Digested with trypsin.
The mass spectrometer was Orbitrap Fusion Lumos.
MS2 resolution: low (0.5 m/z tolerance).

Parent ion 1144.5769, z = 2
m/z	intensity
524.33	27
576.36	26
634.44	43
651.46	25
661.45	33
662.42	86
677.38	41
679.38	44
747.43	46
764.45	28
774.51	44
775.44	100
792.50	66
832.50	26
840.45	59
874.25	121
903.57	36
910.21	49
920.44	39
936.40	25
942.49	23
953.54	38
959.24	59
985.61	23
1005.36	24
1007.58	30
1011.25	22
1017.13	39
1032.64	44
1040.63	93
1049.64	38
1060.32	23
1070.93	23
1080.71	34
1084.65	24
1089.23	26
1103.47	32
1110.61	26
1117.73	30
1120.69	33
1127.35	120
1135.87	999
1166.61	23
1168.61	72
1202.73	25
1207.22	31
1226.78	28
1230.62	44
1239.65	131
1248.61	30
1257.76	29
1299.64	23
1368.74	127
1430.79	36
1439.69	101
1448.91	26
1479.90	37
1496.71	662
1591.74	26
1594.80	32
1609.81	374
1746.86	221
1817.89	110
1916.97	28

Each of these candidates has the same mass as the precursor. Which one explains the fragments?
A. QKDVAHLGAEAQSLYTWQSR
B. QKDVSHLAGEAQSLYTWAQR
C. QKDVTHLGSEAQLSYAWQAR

QKDVAHLGAEAQSLYTWQSR, labeled A.

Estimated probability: 99%
Peak labels: precursor-H2O^2 1135.87; y13 1496.71; y14 1609.81; y15 1746.86; y10 1239.65; y11 1368.74; y15^2 874.25; y16 1817.89; y12 1439.69; b7-NH3 775.44; y8 1040.63; b6-NH3 662.42; y9 1168.61; b7 792.50; y6 840.45; b10-NH3 1032.64; b7-H2O 774.51; b6 679.38; b12-H2O 1230.62; y5 677.38; b9 920.44; b10 1049.64; y7 953.54; b14-H2O 1430.79; b9-NH3 903.57; y19^2 1080.71; b11 1120.69; b6-H2O 661.45; b15-NH3 1594.80; b12 1248.61; a7 764.45; y17 1916.97; b5-H2O 524.33; b14 1448.91; y14-H2O 1591.74; y4 576.36; b8-NH3 832.50; y7-NH3 936.40; a6 651.46